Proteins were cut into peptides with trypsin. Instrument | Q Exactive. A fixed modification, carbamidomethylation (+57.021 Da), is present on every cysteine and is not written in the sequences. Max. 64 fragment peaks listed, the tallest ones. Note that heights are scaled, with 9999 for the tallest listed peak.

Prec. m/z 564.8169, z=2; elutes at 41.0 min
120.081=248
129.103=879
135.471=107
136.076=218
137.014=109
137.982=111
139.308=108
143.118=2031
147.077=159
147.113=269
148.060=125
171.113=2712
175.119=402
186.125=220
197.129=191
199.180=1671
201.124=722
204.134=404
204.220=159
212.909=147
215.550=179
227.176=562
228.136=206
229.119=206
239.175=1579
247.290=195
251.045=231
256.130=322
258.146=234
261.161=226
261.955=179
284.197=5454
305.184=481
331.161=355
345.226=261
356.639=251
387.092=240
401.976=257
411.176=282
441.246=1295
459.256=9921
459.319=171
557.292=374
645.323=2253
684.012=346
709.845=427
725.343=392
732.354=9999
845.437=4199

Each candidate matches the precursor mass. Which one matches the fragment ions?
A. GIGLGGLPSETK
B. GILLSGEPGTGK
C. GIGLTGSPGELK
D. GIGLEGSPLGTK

Candidate B. In terms of matched b and y ions, the counts are 3 for A, 9 for B, 3 for C and 4 for D.

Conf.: 0.99
Explained peaks: 732.354 y8; 459.256 y5; 284.197 b3; 845.437 y9; 171.113 b2; 645.323 y7; 143.118 a2; 199.180 int. IL-CO; 441.246 y5-H2O; 129.103 y1-H2O; 201.124 int. LS; 227.176 int. IL; 305.184 y3; 204.134 y2; 256.130 int. PGT; 147.113 y1; 258.146 int. LSG; 186.125 y2-H2O